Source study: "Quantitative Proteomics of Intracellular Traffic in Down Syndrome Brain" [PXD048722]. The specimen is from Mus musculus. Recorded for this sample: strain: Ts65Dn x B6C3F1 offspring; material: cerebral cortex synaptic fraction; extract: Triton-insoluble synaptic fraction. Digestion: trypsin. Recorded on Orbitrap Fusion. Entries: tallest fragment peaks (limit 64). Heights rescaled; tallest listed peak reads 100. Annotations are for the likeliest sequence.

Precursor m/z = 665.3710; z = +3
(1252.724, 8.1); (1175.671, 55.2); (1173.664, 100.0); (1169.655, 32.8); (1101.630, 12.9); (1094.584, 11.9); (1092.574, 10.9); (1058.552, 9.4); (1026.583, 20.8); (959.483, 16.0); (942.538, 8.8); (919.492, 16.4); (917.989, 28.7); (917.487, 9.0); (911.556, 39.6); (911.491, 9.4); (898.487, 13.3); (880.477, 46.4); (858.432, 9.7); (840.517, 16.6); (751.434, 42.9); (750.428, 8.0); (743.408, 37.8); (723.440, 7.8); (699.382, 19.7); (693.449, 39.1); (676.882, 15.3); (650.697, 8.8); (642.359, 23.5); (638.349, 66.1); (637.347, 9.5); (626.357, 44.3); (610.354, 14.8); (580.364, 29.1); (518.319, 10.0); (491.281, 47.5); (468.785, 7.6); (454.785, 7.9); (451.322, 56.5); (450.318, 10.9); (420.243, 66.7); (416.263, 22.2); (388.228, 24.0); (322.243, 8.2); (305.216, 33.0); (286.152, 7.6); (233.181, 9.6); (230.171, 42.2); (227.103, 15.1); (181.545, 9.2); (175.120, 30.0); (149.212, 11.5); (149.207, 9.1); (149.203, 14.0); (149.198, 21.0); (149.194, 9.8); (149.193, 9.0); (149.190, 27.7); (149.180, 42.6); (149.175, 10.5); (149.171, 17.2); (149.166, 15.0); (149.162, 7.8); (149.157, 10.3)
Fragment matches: 175.120 y1 +R, 416.263 y3 +LQ, 642.359 y5 +PE, 743.408 y6 +T, 858.432 y7 +D, 959.483 y8 +T, 1058.552 y9 +V, 468.785 b6 2+, 518.319 b7 2+ +V, 626.357 b9 2+ +TD, 676.882 b10 2+ +T, 286.152 y2-NH3, 305.216 intact tag
Interpretation: [TMTpro]-GR[Methyl]GFSIVTDTPELQR
P(correct): 80%
Runners-up: none of these (confidence 20%)
Precursor neutral mass: 1993.091 Da